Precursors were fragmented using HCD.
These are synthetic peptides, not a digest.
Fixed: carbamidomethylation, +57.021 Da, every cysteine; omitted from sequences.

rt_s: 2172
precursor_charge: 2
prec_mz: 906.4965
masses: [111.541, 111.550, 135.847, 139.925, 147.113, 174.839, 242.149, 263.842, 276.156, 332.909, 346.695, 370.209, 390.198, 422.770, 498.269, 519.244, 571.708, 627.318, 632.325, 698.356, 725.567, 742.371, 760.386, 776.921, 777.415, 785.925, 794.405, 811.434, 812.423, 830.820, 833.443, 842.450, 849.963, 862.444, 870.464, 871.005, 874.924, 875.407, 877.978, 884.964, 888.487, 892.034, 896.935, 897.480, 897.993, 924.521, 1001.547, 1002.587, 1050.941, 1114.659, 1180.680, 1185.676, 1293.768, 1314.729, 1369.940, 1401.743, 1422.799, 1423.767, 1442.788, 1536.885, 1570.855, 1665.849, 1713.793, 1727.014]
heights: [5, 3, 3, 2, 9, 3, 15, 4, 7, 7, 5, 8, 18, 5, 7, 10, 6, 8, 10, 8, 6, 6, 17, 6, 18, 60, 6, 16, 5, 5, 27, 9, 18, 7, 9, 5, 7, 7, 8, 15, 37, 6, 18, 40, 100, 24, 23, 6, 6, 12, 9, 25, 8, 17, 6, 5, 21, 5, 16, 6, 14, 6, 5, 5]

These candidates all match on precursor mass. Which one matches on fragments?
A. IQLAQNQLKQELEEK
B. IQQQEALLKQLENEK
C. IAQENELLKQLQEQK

Answer: B
The number of matched b and y ions is 8 for A, 27 for B and 4 for C.

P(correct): 99%
Peak assignments: 147.113: y(1) | 242.149: b(2) | 276.156: y(2) | 370.209: b(3) | 390.198: y(3) | 498.269: b(4) | 519.244: y(4) | 627.318: b(5) | 632.325: y(5) | 698.356: b(6) | 742.371: y(6)-H2O | 760.386: y(6) | 776.921: y(13)-H2O(2+) | 777.415: y(13)-NH3(2+) | 785.925: y(13)(2+) | 794.405: b(7)-NH3 | 811.434: b(7) | 833.443: b(14)(2+) | 849.963: y(14)(2+) | 870.464: y(7)-H2O | 888.487: y(7) | 897.480: p-H2O(2+) | 897.993: p-NH3(2+) | 924.521: b(8) | 1001.547: y(8) | 1114.659: y(9) | 1180.680: b(10) | 1185.676: y(10) | 1293.768: b(11) | 1314.729: y(11) | 1422.799: b(12) | 1442.788: y(12) | 1570.855: y(13) | 1665.849: b(14)